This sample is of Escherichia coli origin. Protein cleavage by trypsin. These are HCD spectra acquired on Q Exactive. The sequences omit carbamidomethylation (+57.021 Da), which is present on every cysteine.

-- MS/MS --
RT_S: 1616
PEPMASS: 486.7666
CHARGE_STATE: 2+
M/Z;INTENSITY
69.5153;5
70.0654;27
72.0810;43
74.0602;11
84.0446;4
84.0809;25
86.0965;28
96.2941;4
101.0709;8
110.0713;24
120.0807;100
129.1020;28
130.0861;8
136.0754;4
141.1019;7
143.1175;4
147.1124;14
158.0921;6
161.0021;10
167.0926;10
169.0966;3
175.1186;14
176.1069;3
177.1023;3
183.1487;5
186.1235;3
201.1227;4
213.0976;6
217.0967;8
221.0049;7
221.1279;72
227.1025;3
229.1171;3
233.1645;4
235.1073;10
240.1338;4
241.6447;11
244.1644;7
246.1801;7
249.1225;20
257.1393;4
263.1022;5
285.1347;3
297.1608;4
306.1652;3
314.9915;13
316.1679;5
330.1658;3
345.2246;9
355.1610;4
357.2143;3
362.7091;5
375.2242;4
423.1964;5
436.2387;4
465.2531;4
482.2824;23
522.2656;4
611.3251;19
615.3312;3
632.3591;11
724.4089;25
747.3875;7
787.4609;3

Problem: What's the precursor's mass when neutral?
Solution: Result 971.519 Da; calc: (m/z − 1.00728) × 2.

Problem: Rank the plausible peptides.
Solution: TFLEHGIR - firm

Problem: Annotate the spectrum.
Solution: 175.12 -> y(1); 345.22 -> y(3); 482.28 -> y(4); 241.64 -> y(4)²⁺; 611.33 -> y(5); 306.17 -> y(5)²⁺; 724.41 -> y(6); 362.71 -> y(6)²⁺; 436.24 -> y(7)²⁺; 249.12 -> b(2); 158.09 -> y(1)-NH3; 465.25 -> y(4)-NH3; 297.16 -> y(5)-H2O²⁺; 74.06 -> a(1); 221.13 -> a(2); 84.04 -> immonium E-H2O; 86.10 -> immonium L/I; 110.07 -> immonium H; 120.08 -> immonium F

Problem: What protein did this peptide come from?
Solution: Adenosine deaminase (add, Q8X661), residues 265 to 272.